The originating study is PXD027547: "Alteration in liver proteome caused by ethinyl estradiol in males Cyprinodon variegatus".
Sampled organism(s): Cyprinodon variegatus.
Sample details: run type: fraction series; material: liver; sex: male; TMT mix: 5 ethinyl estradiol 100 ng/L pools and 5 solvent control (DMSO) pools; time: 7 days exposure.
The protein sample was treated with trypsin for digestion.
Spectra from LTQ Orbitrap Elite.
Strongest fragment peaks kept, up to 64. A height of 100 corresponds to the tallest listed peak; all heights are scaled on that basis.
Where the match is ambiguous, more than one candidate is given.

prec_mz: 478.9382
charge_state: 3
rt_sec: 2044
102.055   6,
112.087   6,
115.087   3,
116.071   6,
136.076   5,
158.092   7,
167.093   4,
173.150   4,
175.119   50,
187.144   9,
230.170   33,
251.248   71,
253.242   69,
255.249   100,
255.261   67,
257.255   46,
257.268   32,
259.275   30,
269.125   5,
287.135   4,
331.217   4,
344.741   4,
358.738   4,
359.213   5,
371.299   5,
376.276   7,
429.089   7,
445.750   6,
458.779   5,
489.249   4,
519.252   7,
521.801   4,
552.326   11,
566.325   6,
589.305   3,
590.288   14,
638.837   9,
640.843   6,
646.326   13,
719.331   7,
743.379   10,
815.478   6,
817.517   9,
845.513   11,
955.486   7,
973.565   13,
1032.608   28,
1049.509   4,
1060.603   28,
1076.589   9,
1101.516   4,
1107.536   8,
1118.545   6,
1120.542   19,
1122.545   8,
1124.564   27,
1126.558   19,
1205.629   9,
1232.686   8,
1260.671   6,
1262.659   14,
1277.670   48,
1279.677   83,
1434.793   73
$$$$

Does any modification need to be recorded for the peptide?
Yep: a TMT 6/10/11-plex tag on the N-terminus and a TMT 6/10/11-plex tag on K2.

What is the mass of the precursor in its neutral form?
1433.793 Da, which is the difference m/z − 1.00728 multiplied by 3.

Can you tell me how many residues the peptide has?
9 residues long.

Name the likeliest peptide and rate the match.
(+229.16)-EK(+229.16)EAGSAER
Match confidence: almost certain

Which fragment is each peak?
1434.79 prec, 175.12 y1, 230.17 whole tag, 1032.61 a6, 1060.60 b6, 590.29 y6, 973.57 b5, 845.51 b3, 1076.59 y8, 817.52 a3, 1232.69 a8, 158.09 y1-NH3, 519.25 y5, 719.33 y7, 1260.67 b8, 566.33 b7 2+, 102.06 imm. E, 112.09 imm. R-NH3, 359.21 b1, 458.78 b4 2+, 521.80 b6-H2O 2+, 331.22 a1, 358.74 b2 2+, 287.14 y2-NH3

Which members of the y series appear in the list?
y1, y5, y6, y7 and y8.

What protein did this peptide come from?
Thyroid hormone receptor associated protein 3b (A0A3Q2DLH1), residues 323 to 331.